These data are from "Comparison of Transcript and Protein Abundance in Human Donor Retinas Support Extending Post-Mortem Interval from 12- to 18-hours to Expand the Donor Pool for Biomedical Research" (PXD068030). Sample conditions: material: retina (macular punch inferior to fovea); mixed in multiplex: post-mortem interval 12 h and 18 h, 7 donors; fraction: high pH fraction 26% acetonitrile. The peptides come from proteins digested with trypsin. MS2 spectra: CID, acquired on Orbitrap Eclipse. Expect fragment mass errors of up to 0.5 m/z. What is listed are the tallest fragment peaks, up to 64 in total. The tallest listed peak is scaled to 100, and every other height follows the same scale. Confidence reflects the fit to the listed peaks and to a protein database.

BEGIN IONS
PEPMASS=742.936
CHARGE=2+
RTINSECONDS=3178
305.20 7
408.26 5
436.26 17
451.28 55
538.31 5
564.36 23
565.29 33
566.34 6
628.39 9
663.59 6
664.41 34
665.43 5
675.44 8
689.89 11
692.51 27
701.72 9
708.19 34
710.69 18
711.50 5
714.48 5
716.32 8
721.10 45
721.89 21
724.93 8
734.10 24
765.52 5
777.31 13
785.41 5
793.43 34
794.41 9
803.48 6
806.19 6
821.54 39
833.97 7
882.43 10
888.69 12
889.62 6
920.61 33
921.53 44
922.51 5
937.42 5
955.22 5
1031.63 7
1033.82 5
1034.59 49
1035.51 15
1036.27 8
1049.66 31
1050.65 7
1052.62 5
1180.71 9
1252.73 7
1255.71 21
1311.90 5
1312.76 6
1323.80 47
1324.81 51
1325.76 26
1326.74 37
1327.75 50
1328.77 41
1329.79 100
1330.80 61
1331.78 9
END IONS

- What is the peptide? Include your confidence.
  (+304.21)-MEVEQLK(+304.21)
Estimated confidence: very high

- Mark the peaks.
  a(1) 408.26, b(1) 436.26, y(1) 451.28, y(2) 564.36, b(2) 565.29, b(2) isotope 566.34, b(3) 664.41, b(3) isotope 665.43, y(3)-NH3 675.44, y(3) 692.51, parent-H2O++ 734.10, a(4) 765.52, b(4) 793.43, b(4) isotope 794.41, y(4)-H2O 803.48, y(4) 821.54, y(5) 920.61, b(5) 921.53, b(5) isotope 922.51, y(6)-H2O 1031.63, b(6) 1034.59, b(6) isotope 1035.51, y(6) 1049.66, y(6) isotope 1050.65

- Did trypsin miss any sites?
  It has none.

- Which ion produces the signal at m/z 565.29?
  The peak at m/z 565.29 is assigned to b(2), which represents the first 2 residues (ME), charge 1+.